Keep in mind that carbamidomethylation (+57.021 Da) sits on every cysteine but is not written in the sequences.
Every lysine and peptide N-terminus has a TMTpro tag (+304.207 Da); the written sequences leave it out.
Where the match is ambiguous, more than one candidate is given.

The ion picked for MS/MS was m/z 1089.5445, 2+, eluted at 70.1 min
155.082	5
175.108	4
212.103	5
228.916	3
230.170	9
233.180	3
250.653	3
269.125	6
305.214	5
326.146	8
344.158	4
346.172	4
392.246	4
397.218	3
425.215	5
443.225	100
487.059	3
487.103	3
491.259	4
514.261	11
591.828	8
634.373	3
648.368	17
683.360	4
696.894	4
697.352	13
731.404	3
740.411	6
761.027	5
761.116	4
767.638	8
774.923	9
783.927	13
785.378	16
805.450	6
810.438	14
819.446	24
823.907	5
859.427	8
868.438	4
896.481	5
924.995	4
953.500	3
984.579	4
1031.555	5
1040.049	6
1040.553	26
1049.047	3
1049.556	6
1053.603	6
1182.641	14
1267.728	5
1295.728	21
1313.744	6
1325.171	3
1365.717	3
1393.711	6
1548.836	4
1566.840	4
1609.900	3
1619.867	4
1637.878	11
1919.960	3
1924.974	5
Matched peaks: [(175.108, "y2"), (346.172, "y5"), (443.225, "y6"), (514.261, "y7"), (785.378, "y10"), (392.246, "b1"), (984.579, "b3"), (1393.711, "b6"), (868.438, "b10^2"), (1053.603, "b4-H3PO4"), (1182.641, "b5-H3PO4"), (1295.728, "b6-H3PO4"), (740.411, "b8-H3PO4^2"), (1566.840, "b9-H3PO4"), (783.927, "b9-H3PO4^2"), (823.907, "b9-H2O^2"), (1637.878, "b10-H3PO4"), (819.446, "b10-H3PO4^2"), (859.427, "b10-H2O^2"), (896.481, "b12-H3PO4^2"), (924.995, "b13-H3PO4^2"), (953.500, "b14-H3PO4^2"), (1365.717, "a6"), (1040.553, "parent-H3PO4^2"), (155.082, "internal PG"), (212.103, "internal PGG"), (269.125, "internal PGGG"), (326.146, "internal PGGGG"), (305.214, "tag ion")]
Peptide call: SCKS[+79.9663]ELPSSAPGGGGV
Estimated confidence: confident, 99%
Next best: none close
Modified residues: phosphorylation on S4
Elemental formula: C76[13C]14H151N20[15N]4O33PS
Monoisotopic mass: 2177.0685 Da
Precursor error: +2.7 ppm
Intensity explained: 63%
Cleavages seen: 7 of 15
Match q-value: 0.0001
Measured neutral mass: 2177.074 Da
Order taken from the database: C2-K3, S4-L6, P7-S9, G15-V16

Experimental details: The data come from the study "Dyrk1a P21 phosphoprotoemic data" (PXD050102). organism=Mus musculus. Sample details: material: whole brain; time: postnatal day 21; extract: phosphopeptide immunoaffinity enrichment. Digest: trypsin. Acquisition details: instrument Orbitrap Fusion, fragmentation HCD.